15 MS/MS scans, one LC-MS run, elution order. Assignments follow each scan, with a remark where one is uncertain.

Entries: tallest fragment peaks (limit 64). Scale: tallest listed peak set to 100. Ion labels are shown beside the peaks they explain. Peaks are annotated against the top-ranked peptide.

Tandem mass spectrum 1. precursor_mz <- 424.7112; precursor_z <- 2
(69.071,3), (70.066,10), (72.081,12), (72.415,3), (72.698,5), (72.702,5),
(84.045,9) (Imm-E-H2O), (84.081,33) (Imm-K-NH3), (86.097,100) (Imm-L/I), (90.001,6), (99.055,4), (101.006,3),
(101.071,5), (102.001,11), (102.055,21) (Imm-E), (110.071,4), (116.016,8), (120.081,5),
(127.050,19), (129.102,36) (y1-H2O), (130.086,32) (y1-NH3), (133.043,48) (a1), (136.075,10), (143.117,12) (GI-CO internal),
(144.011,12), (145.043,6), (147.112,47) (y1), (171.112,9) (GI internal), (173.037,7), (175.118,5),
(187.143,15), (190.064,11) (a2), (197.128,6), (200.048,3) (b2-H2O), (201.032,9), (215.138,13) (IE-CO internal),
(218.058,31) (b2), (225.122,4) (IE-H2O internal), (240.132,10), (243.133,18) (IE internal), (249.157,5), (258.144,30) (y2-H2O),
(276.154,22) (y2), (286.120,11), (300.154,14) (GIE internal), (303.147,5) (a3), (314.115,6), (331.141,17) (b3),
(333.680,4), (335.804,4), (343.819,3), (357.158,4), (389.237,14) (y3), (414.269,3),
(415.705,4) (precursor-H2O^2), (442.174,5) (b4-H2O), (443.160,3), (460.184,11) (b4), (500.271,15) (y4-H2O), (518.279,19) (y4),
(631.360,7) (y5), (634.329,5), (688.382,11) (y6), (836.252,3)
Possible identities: {"C(+57.02)GIEIEK": "very strong, 99%"}
Mass error: -3.7 ppm
Source protein: Glutamine synthetase (glnA, A0A0K2G9R8)
Order taken from the database: none

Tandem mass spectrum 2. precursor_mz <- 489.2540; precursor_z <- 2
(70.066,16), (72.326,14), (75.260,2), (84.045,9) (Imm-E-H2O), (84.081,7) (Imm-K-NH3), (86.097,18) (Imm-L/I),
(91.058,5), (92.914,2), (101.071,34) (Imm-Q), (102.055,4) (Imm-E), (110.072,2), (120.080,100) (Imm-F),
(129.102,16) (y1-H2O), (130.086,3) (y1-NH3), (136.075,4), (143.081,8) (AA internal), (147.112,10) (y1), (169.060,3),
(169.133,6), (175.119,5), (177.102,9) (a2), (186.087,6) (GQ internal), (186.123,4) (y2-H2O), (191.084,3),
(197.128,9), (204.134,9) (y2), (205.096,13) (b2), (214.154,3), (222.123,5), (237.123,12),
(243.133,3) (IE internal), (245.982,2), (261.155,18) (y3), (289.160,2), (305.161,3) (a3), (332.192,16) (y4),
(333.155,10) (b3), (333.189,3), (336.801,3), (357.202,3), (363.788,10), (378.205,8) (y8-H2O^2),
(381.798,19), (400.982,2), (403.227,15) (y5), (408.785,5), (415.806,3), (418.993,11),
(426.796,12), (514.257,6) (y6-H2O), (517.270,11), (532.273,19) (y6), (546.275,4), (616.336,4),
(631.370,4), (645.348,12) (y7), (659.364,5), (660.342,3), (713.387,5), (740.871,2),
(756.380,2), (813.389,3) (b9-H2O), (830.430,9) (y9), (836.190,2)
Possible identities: {"FGQIEAAGGK": "very strong, 99%"}
Mass error: -4.4 ppm
Source protein: Outer membrane protein assembly factor BamA (NITMOv2_3540, A0A0K2GH52)
Order taken from the database: none

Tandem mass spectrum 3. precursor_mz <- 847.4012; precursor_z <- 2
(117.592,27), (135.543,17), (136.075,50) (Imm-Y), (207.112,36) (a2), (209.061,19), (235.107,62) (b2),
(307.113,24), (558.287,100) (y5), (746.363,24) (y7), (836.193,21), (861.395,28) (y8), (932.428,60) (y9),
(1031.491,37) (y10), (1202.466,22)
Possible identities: {"YAASGNVVADSTPDAQK": "strong, 90%"}
Mass error: -4.5 ppm
Source protein: Putative TonB-dependent receptor (NITMOv2_0554, A0A0K2G7T3)
Order taken from the database: Y1-A2, A3-V7, S11-T12, P13-K17

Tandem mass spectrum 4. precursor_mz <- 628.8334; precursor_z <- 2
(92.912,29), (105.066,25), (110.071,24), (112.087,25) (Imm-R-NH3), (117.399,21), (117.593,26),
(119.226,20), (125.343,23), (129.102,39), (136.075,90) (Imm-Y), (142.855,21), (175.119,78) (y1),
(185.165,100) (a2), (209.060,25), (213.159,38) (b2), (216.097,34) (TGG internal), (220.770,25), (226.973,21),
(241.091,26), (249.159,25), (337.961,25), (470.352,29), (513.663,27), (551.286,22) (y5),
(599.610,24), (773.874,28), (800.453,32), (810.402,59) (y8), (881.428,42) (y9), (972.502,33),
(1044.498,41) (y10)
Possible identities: {"VLYAGTTGGVYR": "strong, 90%"}
Mass error: -3.1 ppm
Source protein: BNR repeat protein (NITMOv2_0429, A0A0K2G7F3)
Order taken from the database: V1-L2, G5-T7, G8-Y11

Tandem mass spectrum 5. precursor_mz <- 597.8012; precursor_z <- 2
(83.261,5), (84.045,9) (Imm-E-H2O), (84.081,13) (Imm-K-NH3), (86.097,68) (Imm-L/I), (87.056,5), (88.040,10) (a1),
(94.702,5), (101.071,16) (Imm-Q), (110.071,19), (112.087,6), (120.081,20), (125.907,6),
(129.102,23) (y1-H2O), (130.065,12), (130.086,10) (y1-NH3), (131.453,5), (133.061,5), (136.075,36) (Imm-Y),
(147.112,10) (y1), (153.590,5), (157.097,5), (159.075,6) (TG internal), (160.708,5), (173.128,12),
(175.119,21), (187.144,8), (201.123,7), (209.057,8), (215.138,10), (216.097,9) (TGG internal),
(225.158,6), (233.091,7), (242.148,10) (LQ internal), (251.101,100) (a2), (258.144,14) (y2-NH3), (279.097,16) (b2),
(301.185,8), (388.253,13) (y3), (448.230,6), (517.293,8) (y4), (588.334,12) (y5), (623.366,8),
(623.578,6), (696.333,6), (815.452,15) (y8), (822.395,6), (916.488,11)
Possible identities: {"DYTGGLAELQK": "very strong, 99%"}
Mass error: -4.2 ppm
Source protein: Uncharacterized protein (NITMOv2_3773, A0A0K2GH35)
Order taken from the database: D1-Y2, G4-L6, L9-Q10

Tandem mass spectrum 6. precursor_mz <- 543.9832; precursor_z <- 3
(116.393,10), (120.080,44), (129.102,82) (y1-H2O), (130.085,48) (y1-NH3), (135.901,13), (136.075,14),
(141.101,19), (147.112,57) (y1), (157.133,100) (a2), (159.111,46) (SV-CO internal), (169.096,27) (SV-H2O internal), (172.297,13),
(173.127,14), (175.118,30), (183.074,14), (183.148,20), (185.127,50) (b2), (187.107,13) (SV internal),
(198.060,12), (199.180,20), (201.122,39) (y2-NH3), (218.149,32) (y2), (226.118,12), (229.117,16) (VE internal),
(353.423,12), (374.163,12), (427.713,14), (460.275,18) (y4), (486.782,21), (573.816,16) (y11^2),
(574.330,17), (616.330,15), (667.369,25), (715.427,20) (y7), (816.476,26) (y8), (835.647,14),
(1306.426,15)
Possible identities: {"ALISVSDKTGVVEIAK": "strong, 90%"}
Mass error: -4.4 ppm
Source protein: Bifunctional purine biosynthesis protein PurH (purH, A0A0K2GBZ2)
Order taken from the database: A1-L2, I3-V5, S6-K8, G10-V12, E13-I14

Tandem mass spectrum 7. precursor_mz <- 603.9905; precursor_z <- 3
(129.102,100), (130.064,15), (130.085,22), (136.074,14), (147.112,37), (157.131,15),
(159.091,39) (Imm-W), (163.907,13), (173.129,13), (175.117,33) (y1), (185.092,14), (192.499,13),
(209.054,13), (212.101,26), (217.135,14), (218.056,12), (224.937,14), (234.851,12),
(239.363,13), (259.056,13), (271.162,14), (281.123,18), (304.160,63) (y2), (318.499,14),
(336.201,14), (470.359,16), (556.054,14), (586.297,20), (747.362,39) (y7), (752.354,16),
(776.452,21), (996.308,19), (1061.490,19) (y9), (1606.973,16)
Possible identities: {"KLGISIHWQGTGIDER": "strong, 90%"}
Mass error: -2.0 ppm
Source protein: GDP-mannose 4,6-dehydratase (gmd, A0A0K2GG40)
Order taken from the database: K1-H7, W8-Q9, G10-D14

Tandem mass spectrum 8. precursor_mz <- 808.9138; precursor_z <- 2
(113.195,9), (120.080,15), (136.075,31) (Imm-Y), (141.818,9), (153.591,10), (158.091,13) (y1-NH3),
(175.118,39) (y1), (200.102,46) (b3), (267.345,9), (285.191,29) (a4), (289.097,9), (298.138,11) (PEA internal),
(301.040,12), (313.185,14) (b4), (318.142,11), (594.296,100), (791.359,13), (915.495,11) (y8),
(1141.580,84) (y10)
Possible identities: {"AAGLYPEAELGELQR": "strong, 90%"}
Mass error: -4.7 ppm
Source protein: Penicillin-binding protein 2 (mrdA, A0A0K2G8K4)
Order taken from the database: A1-G3, P6-E7, A8-Q14

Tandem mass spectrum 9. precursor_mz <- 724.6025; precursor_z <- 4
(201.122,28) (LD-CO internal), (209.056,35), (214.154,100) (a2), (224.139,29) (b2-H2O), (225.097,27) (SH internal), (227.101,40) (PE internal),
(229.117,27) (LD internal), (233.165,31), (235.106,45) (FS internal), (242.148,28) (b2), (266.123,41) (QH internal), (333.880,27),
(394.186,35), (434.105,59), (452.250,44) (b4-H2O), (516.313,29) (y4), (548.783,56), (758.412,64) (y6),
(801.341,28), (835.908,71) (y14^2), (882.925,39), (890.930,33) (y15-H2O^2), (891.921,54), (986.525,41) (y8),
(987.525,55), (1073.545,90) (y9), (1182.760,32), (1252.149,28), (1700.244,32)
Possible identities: {"QLLDFSQQHQPEFSHSDINQVIER": "strong, 90%"}
Mass error: -4.8 ppm
Source protein: histidine kinase (NITMOv2_3631, A0A0K2GGD8)
Order taken from the database: Q1-L2, L3-Q10, P11-H15, D17-I18, N19-Q20, V21-R24

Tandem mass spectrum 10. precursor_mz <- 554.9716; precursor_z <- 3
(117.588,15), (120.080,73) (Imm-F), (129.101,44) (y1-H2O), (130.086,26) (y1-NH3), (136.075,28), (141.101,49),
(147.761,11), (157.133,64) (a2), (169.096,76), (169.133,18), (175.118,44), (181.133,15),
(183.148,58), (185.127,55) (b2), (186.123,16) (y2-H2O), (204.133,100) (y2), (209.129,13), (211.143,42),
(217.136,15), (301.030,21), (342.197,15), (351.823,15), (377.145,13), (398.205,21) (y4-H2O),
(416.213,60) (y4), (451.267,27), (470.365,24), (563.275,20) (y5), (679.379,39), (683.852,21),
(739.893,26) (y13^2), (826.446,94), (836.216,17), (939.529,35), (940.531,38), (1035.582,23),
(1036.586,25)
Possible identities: {"LALMGRPFLTFPDGK": "strong, 90%"}
Mass error: -2.0 ppm
Source protein: Uncharacterized protein (NITMOv2_3651, A0A0K2GGF5)
Order taken from the database: L1-A2, L3-T10, P12-D13, G14-K15

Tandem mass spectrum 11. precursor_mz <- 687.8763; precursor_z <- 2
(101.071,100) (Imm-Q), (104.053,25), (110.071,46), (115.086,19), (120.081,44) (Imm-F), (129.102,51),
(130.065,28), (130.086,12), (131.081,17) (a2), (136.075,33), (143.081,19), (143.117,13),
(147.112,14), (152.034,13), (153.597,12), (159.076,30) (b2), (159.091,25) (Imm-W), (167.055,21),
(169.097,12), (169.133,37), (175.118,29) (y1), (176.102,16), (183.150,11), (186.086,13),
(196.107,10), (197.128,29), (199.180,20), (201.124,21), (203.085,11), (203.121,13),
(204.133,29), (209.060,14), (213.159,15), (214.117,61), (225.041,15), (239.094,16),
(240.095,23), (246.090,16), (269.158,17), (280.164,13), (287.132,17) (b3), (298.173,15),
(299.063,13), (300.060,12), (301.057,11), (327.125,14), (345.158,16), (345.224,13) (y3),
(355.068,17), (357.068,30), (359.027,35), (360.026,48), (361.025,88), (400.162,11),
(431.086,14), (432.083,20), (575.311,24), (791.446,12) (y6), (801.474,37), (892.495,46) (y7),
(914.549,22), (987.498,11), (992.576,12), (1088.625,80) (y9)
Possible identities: {"TGQPVTLFWGLR": "very strong, 99%"}
Mass error: -5.5 ppm
Source protein: Putative FMN reductase (NITMOv2_0588, A0A0K2G843)
Order taken from the database: T1-G2, P4-V5, L7-W9, G10-L11

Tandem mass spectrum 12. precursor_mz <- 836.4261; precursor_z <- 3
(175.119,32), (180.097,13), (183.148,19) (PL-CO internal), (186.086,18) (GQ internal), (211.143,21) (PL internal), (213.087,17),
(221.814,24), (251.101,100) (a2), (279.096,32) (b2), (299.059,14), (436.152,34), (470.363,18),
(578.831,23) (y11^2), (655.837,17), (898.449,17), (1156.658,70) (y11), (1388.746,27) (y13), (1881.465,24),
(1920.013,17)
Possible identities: {"DYGQESQVVITMPLLEGTDGVKK": "weak, 60%"}

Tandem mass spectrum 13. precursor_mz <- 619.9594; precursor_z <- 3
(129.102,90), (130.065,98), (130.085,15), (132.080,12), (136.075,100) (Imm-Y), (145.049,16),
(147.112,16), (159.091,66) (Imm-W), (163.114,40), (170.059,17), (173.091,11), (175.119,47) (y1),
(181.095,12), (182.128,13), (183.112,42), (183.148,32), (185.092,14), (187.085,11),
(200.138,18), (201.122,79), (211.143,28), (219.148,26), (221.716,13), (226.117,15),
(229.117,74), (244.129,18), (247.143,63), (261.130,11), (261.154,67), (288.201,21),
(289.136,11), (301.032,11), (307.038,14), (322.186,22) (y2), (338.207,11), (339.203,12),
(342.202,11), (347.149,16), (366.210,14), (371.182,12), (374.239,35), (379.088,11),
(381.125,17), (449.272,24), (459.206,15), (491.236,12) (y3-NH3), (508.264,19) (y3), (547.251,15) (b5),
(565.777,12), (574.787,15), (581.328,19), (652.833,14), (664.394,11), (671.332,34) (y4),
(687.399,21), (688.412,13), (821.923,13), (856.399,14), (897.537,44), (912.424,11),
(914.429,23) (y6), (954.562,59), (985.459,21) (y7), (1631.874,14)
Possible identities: {"WTTASPTQAGWYWFR": "very strong, 99%"}
Mass error: -3.8 ppm
Source protein: Uncharacterized protein (NITMOv2_1924, A0A0K2GBL6)
Order taken from the database: W1-S5, P6-Q8, G10-W11

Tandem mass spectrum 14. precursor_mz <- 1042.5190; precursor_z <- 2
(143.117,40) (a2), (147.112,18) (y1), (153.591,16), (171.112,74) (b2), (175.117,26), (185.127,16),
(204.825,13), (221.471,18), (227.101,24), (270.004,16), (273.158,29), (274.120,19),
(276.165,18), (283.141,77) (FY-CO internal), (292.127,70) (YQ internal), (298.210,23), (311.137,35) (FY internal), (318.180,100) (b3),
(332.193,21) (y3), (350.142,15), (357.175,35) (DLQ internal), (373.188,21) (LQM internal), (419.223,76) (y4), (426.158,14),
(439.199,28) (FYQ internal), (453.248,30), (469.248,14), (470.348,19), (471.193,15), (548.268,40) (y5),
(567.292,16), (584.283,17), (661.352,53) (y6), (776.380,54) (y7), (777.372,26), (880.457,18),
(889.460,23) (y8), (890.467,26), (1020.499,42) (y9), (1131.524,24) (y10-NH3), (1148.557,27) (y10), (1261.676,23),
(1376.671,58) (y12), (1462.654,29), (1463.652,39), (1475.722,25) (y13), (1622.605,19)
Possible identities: {"AVFYQVDLQMIDLESNAK": "very strong, 99%"}
Mass error: -2.9 ppm
Source protein: Penicillin-binding protein activator LpoB (NITMOv2_3177, A0A0K2GF46)
Order taken from the database: A1-V2, Y4-Q5, D7-L8, N16-A17

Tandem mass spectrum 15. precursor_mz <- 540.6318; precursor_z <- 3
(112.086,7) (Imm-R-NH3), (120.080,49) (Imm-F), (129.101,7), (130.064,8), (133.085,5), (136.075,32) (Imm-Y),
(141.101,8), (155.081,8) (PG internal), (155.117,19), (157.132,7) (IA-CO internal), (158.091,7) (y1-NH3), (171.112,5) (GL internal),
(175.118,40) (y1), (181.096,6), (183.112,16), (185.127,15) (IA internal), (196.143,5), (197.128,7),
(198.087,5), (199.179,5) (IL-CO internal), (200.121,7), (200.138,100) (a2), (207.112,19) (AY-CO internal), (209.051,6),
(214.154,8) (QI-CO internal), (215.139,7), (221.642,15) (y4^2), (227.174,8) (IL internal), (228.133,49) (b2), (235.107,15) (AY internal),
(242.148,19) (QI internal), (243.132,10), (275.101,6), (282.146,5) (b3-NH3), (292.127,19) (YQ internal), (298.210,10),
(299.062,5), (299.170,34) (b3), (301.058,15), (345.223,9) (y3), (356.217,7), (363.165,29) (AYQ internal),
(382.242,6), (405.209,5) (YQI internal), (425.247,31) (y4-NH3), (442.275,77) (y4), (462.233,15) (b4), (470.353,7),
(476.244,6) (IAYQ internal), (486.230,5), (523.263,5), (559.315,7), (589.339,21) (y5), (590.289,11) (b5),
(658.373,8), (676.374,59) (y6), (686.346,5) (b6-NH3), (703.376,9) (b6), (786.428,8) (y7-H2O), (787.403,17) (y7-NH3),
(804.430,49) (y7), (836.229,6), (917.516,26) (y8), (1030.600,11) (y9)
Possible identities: {"NIAYQILQSFPGLR": "very strong, 99%"}
Mass error: -5.9 ppm
Source protein: Oxidoreductase domain protein (NITMOv2_3407, A0A0K2GG17)
Order taken from the database: N1-I2, G12-L13

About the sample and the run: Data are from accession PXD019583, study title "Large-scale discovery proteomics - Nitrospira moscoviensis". Sample organism: Nitrospira moscoviensis. Conditions of this sample: run type: fraction series; strain: M-1; genome: NZ_CP011801.1; material: cells; medium: NOB mineral salts medium with nitrite; setting: membrane bioreactor, steady state; extract: soluble protein fraction, high pH reversed-phase fractionated; fraction: high pH fraction 8. The digest was prepared with trypsin. For these measurements the instrument was Q Exactive.